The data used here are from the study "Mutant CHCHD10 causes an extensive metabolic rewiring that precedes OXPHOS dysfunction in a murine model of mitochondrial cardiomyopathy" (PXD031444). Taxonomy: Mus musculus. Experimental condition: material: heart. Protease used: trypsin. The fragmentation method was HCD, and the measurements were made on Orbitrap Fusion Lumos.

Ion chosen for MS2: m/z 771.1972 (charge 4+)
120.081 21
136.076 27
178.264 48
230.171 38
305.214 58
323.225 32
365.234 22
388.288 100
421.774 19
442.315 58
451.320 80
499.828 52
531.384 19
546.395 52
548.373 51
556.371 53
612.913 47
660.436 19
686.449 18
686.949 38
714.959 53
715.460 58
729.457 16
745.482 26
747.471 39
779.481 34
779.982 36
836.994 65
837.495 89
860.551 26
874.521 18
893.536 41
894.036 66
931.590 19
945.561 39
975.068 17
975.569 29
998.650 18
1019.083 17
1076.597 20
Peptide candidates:
1. K(+304.21)LGGSLADSYLDEGFLLDK(+304.21)K(+304.21) | confident
PTMs: a TMTpro tag on K1, a TMTpro tag on K19 and a TMTpro tag on K20; Mass error: +0.6 ppm; Bond coverage: 16 of 19; Protein match: T-complex protein 1 subunit beta (Cct2, P80314); Position in protein: 204-223; Protein's organism: Mus musculus
Marked peaks:
120.081 21 imm F
136.076 27 imm Y
178.264 48 ?
230.171 38 ?
305.214 58 intact tag
323.225 32 ?
365.234 22 b5-H2O^2
388.288 100 ?
421.774 19 b6-H2O^2
442.315 58 y2^2
451.320 80 y1
499.828 52 y3^2
531.384 19 ?
546.395 52 b2
548.373 51 ?
556.371 53 y4^2
612.913 47 y5^2
660.436 19 b4
686.449 18 y6^2
686.949 38 ?
714.959 53 y7^2
715.460 58 y7^2 iso1
729.457 16 b5-H2O
745.482 26 ?
747.471 39 b5
779.481 34 y8^2
779.982 36 y8^2 iso1
836.994 65 y9^2
837.495 89 y9^2 iso1
860.551 26 b6
874.521 18 ?
893.536 41 y10^2
894.036 66 y10^2 iso1
931.590 19 b7
945.561 39 ?
975.068 17 y11^2
975.569 29 y11^2 iso1
998.650 18 y3
1019.083 17 ?
1076.597 20 ?